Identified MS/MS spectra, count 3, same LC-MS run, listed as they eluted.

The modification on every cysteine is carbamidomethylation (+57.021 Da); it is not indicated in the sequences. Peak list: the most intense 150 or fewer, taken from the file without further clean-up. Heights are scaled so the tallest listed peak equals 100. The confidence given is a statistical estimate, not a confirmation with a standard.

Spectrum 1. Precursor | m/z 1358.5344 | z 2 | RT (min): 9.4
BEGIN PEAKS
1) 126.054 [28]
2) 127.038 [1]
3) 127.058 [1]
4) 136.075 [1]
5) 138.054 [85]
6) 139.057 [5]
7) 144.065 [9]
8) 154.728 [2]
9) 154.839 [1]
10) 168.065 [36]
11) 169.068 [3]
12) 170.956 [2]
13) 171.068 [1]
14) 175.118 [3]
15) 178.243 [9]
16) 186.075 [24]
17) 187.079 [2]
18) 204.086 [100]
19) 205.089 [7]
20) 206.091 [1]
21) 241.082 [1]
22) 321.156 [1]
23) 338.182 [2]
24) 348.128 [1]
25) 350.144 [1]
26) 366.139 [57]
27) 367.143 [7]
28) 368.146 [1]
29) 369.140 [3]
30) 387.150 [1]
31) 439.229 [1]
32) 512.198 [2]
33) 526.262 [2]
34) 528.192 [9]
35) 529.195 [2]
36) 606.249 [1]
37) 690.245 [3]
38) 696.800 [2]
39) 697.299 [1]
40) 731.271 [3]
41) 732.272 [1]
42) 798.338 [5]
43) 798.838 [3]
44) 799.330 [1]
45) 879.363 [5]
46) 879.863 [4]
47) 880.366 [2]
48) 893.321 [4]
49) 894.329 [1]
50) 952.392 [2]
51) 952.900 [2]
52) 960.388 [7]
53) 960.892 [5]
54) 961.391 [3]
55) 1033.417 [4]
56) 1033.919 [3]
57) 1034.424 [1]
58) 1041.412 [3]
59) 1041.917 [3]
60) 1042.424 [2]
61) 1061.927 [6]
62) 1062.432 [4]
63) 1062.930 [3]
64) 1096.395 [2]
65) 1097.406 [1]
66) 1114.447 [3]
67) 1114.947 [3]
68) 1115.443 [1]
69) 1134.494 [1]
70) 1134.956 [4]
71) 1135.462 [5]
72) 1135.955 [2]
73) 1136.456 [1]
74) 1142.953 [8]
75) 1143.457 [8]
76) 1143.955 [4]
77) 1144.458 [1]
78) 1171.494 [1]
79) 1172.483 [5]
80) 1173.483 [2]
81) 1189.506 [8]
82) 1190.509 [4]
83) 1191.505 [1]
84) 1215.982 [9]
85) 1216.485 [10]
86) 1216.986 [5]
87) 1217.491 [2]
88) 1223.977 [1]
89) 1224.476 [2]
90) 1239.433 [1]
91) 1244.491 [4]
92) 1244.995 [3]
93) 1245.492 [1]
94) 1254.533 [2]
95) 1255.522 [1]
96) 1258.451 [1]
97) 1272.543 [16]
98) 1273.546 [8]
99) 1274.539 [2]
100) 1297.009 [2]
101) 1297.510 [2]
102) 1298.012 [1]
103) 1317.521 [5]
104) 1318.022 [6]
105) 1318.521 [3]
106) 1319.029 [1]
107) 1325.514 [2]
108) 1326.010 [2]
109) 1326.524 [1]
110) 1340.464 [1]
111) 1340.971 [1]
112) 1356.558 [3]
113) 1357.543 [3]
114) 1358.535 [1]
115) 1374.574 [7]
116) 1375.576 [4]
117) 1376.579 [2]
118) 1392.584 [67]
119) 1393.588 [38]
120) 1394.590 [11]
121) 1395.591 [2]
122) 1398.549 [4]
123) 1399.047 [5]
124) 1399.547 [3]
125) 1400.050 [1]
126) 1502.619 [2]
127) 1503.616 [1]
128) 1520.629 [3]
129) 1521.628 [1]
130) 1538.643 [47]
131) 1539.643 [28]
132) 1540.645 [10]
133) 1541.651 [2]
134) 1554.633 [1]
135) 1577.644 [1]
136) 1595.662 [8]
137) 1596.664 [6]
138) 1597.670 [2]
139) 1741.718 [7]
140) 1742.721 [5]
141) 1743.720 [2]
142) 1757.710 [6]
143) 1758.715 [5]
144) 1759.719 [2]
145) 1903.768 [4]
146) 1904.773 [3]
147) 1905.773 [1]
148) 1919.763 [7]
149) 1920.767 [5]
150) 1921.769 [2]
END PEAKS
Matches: {"EEQYN[Glycan:HexNAc2Hex6Fuc1]STYR as its M+2 isotope": 0.90}
Matched intensity: 71%
Bonds covered: 5 of 8
Assignments: imm Y = 136.075, ox HexNAc fragment = 138.054, ox HexNAc fragment 13C = 139.057, ox HexNAc fragment = 144.065, ox HexNAc-2H2O = 168.065, ox HexNAc-2H2O 13C = 169.068, y(1) = 175.118, ox HexNAc-H2O = 186.075, ox HexNAc-H2O 13C = 187.079, ox HexNAc = 204.086, ox HexNAc 13C = 205.089, ox HexNAc 13C2 = 206.091, y(2) = 338.182, ox HexHexNAc = 366.139, ox HexHexNAc 13C = 367.143, ox HexHexNAc 13C2 = 368.146, b(3)-H2O = 369.140, b(3) = 387.150, y(3) = 439.229, ox HexHexNAcFuc = 512.198, y(4) = 526.262, ox Hex2HexNAc = 528.192, ox Hex2HexNAc 13C = 529.195, Y1²⁺ = 696.800, Y1²⁺ 13C = 697.299, Y2²⁺ = 798.338, Y2²⁺ 13C = 798.838, Y3²⁺ = 879.363, Y3²⁺ 13C = 879.863, Y3²⁺ 13C2 = 880.366, Y4²⁺ = 960.388, Y4²⁺ 13C = 960.892, Y4²⁺ 13C2 = 961.391, Y5²⁺ = 1041.412, Y5²⁺ 13C = 1041.917, Y5²⁺ 13C2 = 1042.424, Y0 = 1189.506, Y0 13C = 1190.509, Y0 13C2 = 1191.505, Y1 = 1392.584, Y1 13C = 1393.588, Y1 13C2 = 1394.590, Y1 13C3 = 1395.591, Y1+Fuc = 1538.643, Y1+Fuc 13C = 1539.643, Y1+Fuc 13C2 = 1540.645, Y1+Fuc 13C3 = 1541.651, Y2 = 1595.662, Y2 13C = 1596.664, Y2 13C2 = 1597.670, Y2+Fuc = 1741.718, Y2+Fuc 13C = 1742.721, Y2+Fuc 13C2 = 1743.720, Y3 = 1757.710, Y3 13C = 1758.715, Y3 13C2 = 1759.719, Y4 = 1919.763, Y4 13C = 1920.767, Y4 13C2 = 1921.769

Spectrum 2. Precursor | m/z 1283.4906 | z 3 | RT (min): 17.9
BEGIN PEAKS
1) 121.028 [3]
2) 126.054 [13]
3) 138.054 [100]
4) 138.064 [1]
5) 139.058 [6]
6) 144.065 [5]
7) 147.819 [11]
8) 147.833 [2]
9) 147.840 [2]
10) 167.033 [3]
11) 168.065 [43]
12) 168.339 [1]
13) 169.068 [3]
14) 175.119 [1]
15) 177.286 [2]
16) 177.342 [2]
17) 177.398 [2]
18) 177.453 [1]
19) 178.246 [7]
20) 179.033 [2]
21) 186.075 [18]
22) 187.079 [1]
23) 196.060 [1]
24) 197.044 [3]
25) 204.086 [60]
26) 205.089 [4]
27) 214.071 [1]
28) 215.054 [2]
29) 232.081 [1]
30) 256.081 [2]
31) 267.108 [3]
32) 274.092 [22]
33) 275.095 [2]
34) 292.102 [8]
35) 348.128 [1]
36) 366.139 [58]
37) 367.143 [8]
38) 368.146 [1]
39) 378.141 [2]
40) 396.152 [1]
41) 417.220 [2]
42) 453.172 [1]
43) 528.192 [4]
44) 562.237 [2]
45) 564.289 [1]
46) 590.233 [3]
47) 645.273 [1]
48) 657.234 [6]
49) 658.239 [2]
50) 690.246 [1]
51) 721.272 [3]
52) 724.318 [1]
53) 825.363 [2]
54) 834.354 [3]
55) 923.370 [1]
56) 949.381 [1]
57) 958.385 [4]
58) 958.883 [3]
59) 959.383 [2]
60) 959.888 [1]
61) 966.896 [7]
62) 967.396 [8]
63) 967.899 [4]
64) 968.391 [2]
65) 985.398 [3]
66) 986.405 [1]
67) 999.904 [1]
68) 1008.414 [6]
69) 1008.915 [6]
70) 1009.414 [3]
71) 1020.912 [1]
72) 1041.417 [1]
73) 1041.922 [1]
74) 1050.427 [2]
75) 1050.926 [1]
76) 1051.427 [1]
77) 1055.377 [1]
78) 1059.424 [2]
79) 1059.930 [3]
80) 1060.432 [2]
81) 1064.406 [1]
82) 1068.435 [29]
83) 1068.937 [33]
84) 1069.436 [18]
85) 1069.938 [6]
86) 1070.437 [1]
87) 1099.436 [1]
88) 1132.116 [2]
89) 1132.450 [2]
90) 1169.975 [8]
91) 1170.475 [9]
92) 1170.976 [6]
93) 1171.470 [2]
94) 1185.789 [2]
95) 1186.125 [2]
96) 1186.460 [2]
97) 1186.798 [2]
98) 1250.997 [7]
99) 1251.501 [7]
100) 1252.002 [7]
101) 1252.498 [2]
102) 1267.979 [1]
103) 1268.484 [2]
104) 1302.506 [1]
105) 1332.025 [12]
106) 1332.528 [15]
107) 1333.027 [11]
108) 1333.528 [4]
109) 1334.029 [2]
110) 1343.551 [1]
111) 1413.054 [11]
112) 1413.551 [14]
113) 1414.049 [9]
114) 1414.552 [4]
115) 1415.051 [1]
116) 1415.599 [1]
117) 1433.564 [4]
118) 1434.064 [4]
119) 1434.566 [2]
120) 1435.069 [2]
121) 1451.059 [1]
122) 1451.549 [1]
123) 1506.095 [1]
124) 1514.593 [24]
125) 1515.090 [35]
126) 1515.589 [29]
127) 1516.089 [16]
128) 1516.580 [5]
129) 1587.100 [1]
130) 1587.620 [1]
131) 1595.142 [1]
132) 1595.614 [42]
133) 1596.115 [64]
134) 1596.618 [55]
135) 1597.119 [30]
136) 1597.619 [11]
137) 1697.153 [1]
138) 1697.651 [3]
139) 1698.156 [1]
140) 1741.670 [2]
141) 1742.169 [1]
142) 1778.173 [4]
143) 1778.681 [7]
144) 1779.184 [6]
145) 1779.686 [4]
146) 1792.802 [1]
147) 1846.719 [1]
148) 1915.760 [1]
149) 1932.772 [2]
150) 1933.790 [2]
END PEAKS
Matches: {"HEEGHMLN[Glycan:HexNAc4Hex5NeuAc1]CTCFGQGR as its M+2 isotope": 0.90}
Matched intensity: 55%
Bonds covered: 11 of 15
Assignments: ox HexNAc fragment = 138.054, ox HexNAc fragment 13C = 139.058, ox HexNAc fragment = 144.065, ox HexNAc-2H2O = 168.065, ox HexNAc-2H2O 13C = 169.068, ox HexNAc-H2O = 186.075, ox HexNAc-H2O 13C = 187.079, ox HexNAc = 204.086, ox HexNAc 13C = 205.089, b(2) = 267.108, ox NeuAc-H2O = 274.092, ox NeuAc-H2O 13C = 275.095, ox NeuAc = 292.102, ox HexHexNAc = 366.139, ox HexHexNAc 13C = 367.143, ox HexHexNAc 13C2 = 368.146, b(3)-H2O = 378.141, b(3) = 396.152, y(4) = 417.220, b(4) = 453.172, ox Hex2HexNAc = 528.192, a(5) = 562.237, y(5) = 564.289, b(5) = 590.233, ox HexHexNAcNeuAc = 657.234, ox HexHexNAcNeuAc 13C = 658.239, b(6) = 721.272, y(6) = 724.318, y(7) = 825.363, b(7) = 834.354, Y0²⁺ = 966.896, Y0²⁺ 13C = 967.396, Y0²⁺ 13C2 = 967.899, y(8) = 985.398, y(8) 13C = 986.405, Y1²⁺ = 1068.435, Y1²⁺ 13C = 1068.937, Y1²⁺ 13C2 = 1069.436, Y1²⁺ 13C3 = 1069.938, y(9) = 1099.436, Y2²⁺ = 1169.975, Y2²⁺ 13C = 1170.475, Y2²⁺ 13C2 = 1170.976, Y2²⁺ 13C3 = 1171.470, Y3²⁺ = 1250.997, Y3²⁺ 13C = 1251.501, Y3²⁺ 13C2 = 1252.002, Y3²⁺ 13C3 = 1252.498, Y4²⁺ = 1332.025, Y4²⁺ 13C = 1332.528, Y4²⁺ 13C2 = 1333.027, Y4²⁺ 13C3 = 1333.528, y(11) = 1343.551, Y5²⁺ = 1413.054, Y5²⁺ 13C = 1413.551, Y5²⁺ 13C2 = 1414.049, Y5²⁺ 13C3 = 1414.552, Y0 = 1932.772, Y0 13C = 1933.790

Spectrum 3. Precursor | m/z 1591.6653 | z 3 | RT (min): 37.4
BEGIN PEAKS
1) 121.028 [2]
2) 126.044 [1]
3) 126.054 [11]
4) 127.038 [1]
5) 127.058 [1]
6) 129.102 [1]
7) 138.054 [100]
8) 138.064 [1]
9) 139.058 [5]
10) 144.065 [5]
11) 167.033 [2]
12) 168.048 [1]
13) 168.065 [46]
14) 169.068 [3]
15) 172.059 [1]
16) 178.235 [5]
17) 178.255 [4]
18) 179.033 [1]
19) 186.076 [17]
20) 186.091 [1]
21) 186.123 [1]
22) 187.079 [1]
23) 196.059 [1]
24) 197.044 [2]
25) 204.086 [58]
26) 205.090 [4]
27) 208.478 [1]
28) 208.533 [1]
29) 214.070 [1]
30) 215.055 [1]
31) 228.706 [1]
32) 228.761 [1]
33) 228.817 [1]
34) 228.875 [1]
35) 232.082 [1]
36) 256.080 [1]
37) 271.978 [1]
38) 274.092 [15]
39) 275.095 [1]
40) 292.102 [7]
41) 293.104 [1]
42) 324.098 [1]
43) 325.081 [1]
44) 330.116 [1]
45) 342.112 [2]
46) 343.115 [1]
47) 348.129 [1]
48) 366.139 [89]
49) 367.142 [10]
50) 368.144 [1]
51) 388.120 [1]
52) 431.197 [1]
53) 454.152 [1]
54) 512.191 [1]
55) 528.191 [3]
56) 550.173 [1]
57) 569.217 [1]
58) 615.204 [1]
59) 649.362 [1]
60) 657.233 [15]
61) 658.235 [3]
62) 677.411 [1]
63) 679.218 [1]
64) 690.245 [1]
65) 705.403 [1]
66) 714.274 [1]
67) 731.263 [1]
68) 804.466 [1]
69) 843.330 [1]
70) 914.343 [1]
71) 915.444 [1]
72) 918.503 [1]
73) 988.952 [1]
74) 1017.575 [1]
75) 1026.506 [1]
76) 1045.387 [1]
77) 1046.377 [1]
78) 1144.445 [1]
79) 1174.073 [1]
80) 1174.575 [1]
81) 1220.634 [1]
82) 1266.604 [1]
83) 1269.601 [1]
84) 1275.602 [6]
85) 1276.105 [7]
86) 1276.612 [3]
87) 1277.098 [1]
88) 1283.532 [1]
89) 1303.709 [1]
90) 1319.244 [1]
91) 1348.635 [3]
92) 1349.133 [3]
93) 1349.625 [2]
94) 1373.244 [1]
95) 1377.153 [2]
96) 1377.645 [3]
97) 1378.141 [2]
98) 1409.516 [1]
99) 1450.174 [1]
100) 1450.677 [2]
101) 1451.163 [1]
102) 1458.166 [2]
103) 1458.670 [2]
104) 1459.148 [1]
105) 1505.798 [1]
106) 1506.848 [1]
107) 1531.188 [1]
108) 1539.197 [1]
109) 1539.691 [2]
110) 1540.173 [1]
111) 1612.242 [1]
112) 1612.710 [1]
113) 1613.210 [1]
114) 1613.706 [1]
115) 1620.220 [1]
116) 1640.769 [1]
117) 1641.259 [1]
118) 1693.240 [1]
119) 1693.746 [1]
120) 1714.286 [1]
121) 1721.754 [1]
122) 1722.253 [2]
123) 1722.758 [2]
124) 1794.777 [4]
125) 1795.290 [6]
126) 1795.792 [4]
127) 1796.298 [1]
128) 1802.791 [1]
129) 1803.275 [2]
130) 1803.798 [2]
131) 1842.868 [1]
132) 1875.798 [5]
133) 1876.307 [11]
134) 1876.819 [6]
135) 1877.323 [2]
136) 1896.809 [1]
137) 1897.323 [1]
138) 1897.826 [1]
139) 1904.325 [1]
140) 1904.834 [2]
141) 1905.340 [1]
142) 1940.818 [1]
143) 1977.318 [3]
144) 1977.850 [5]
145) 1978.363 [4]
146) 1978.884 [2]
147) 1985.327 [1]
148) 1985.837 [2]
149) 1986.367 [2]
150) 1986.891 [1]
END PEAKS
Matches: {"LAGKPTHVN[Glycan:HexNAc5Hex6Fuc1NeuAc1]VSVVMAEVDGTCY as its M+1 isotope": 0.90}
Matched intensity: 74%
Bonds covered: 6 of 21
Assignments: ox HexNAc fragment = 138.054, ox HexNAc fragment 13C = 139.058, ox HexNAc fragment = 144.065, ox HexNAc-2H2O = 168.065, ox HexNAc-2H2O 13C = 169.068, ox HexNAc-H2O = 186.076, internal-GK = 186.123, ox HexNAc-H2O 13C = 187.079, ox HexNAc = 204.086, ox HexNAc 13C = 205.090, ox NeuAc-H2O = 274.092, ox NeuAc-H2O 13C = 275.095, ox NeuAc = 292.102, ox NeuAc 13C = 293.104, y(2)-H2O = 324.098, y(2) = 342.112, y(2) 13C = 343.115, ox HexHexNAc = 366.139, ox HexHexNAc 13C = 367.142, ox HexHexNAc 13C2 = 368.144, ox Hex2HexNAc = 528.191, y(5) = 615.204, ox HexHexNAcNeuAc = 657.233, ox HexHexNAcNeuAc 13C = 658.235, y(6) = 714.274, b(8) = 804.466, b(10) = 1017.575, y(9) = 1045.387, Y1²⁺ = 1275.602, Y1²⁺ 13C = 1276.105, Y1²⁺ 13C2 = 1276.612, Y1+Fuc²⁺ = 1348.635, Y1+Fuc²⁺ 13C = 1349.133, Y1+Fuc²⁺ 13C2 = 1349.625, Y2²⁺ = 1377.153, Y2²⁺ 13C = 1377.645, Y2²⁺ 13C2 = 1378.141, Y2+Fuc²⁺ = 1450.174, Y2+Fuc²⁺ 13C = 1450.677, Y3²⁺ = 1458.166, Y3²⁺ 13C = 1458.670, Y4²⁺ = 1539.197, Y4²⁺ 13C = 1539.691

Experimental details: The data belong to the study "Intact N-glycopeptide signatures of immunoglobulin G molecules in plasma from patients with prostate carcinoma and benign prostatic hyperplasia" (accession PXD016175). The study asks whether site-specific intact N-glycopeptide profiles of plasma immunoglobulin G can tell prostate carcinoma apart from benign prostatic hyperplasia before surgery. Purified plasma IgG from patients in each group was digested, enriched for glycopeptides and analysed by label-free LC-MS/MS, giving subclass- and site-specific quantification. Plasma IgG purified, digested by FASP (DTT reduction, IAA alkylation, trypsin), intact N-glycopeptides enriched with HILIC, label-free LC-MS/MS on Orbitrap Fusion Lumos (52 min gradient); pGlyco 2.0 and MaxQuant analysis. Sample details: organism: Homo sapiens; material: blood plasma, purified IgG; clinical group: prostate carcinoma; extract: HILIC N-glycopeptide enrichment. Proteins were proteolysed with trypsin. Fragmentation: HCD; instrument: Orbitrap Fusion Lumos.